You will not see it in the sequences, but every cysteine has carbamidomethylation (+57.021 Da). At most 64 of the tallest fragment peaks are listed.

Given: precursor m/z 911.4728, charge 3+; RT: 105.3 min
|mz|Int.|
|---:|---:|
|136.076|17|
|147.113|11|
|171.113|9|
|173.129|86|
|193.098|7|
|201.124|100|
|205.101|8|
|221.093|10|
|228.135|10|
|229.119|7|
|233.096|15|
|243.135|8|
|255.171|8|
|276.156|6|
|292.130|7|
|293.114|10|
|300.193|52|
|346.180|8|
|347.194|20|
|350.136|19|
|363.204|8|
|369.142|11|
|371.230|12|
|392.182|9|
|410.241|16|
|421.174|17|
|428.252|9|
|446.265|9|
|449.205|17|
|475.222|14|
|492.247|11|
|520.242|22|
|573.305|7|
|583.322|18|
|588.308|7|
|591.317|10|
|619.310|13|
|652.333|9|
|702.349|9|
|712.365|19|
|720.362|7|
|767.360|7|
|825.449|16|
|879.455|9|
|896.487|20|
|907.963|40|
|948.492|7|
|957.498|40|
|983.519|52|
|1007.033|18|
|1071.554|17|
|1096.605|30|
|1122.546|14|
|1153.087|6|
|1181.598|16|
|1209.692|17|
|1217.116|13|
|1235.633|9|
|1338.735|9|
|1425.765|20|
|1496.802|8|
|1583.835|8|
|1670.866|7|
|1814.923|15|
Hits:
  SIVAGYEVVGSSSASELLSAIEHVAEK: 99%
Elemental formula: C119H194N30O43
Precursor mass error: +1.8 ppm
From protein: Adhesion G-protein coupled receptor F1 (ADGRF1, Q5T601)
Taxon: Homo sapiens
Stretches of unproven order: S1-I2
Peak labels:
ion	m/z
immonium Y	136.076
y1	147.113
internal-VA	171.113
a2	173.129
internal-GY-CO	193.098
b2	201.124
internal-GY	221.093
internal-VAG	228.135
internal-EV	229.119
internal-EL	243.135
y2	276.156
internal-AGY	292.130
internal-YE	293.114
b3	300.193
y3	347.194
internal-GYE	350.136
b4	371.230
internal-YEV	392.182
b5-H2O	410.241
internal-AGYE	421.174
b5	428.252
y4	446.265
internal-GYEV	449.205
b6-H2O	573.305
y5	583.322
b6	591.317
b7-H2O	702.349
y6	712.365
b7	720.362
y7	825.449
y17^2+	879.455
y8	896.487
y18^2+	907.963
y19-H2O^2+	948.492
y19^2+	957.498
y9	983.519
y20^2+	1007.033
y21^2+	1071.554
y10	1096.605
y22^2+	1153.087
y23^2+	1181.598
y11	1209.692
y24^2+	1217.116
y12	1338.735
y13	1425.765
y14	1496.802
y15	1583.835
y16	1670.866
y18	1814.923
Probably co-isolated: TMLELLNQLDGFEATK, charge 2, m/z 911.97; its peaks: b2 233.096, b3 346.180, b4 475.222, b5 588.308, y6 652.333, y7 767.360, y10 1122.546, y11 1235.633

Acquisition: The sample originates from Homo sapiens. Recorded for this sample: material: bladder tissue; method: LC-MS/MS, Q Exactive HF. Peptides were fragmented with HCD.